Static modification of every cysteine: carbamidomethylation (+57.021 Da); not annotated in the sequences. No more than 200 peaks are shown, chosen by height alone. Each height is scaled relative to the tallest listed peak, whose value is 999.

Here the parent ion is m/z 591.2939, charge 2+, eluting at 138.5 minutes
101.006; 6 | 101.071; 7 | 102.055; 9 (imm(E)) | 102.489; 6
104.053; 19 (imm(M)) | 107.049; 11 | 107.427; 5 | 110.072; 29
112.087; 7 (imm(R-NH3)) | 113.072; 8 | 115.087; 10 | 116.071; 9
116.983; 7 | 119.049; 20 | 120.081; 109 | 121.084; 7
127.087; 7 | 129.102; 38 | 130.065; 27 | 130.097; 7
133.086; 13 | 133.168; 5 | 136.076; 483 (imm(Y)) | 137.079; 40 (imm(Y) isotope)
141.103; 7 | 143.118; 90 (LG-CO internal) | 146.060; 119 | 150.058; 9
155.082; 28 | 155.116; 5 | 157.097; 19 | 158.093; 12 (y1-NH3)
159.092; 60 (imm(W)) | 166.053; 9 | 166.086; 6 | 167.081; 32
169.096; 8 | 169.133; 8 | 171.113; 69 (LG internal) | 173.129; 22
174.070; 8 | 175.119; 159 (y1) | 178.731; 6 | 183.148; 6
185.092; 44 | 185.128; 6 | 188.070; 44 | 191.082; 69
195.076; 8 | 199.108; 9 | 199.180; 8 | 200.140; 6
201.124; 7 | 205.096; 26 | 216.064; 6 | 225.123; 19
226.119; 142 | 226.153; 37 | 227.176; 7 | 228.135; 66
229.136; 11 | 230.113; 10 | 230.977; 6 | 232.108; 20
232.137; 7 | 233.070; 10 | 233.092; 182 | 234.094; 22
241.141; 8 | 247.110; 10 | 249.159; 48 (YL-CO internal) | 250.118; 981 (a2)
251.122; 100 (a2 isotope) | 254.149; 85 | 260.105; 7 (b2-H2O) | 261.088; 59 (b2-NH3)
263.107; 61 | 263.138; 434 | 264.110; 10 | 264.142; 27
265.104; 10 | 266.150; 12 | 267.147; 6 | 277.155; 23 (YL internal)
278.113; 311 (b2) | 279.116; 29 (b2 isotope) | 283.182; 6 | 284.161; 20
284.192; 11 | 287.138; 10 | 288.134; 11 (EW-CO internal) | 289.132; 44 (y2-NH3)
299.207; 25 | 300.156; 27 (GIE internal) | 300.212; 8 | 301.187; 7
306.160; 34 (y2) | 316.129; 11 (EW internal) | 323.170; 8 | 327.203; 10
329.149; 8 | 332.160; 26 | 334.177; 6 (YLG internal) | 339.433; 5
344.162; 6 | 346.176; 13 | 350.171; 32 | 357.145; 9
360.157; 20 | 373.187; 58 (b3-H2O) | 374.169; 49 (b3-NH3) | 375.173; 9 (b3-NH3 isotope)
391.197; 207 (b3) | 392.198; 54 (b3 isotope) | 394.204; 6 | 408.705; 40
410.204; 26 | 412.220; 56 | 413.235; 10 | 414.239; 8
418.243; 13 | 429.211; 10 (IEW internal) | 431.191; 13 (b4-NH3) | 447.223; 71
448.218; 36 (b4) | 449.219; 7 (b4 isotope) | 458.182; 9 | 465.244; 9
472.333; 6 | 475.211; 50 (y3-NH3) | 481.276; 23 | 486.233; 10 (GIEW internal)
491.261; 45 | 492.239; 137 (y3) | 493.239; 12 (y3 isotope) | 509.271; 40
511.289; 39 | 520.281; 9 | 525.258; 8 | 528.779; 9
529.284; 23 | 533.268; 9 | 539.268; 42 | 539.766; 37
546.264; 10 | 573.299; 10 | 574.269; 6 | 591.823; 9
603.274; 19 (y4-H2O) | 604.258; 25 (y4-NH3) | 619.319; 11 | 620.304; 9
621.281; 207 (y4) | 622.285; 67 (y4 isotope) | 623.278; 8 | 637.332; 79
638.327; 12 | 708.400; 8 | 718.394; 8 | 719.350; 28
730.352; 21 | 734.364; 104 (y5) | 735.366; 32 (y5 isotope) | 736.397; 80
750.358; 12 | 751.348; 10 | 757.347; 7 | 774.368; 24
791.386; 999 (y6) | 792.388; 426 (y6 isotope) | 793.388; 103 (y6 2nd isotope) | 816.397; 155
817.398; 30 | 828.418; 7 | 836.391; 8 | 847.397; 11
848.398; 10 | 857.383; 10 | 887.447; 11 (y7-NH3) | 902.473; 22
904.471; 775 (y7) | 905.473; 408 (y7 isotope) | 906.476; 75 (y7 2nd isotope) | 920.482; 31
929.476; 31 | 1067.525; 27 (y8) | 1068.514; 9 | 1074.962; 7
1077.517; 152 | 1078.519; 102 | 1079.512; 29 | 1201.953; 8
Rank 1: NYLGIEWMR
Confidence: 99%
Mods: none; Molecular formula: C54H80N14O14S; Calculated mass: 1180.5699 Da; Error: +2.8 ppm; Explained intensity: 63%; Bond coverage: 8 of 8; Protein: Glycine amidinotransferase, mitochondrial (GATM, P50440); Position in protein: 274-282; Taxon: Homo sapiens; Observed mass: 1180.573 Da; Order not shown by the fragments: none

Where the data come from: Taxonomy: Homo sapiens. The sample: method: Q Exactive, LC-MS/MS. Ions fragmented via HCD.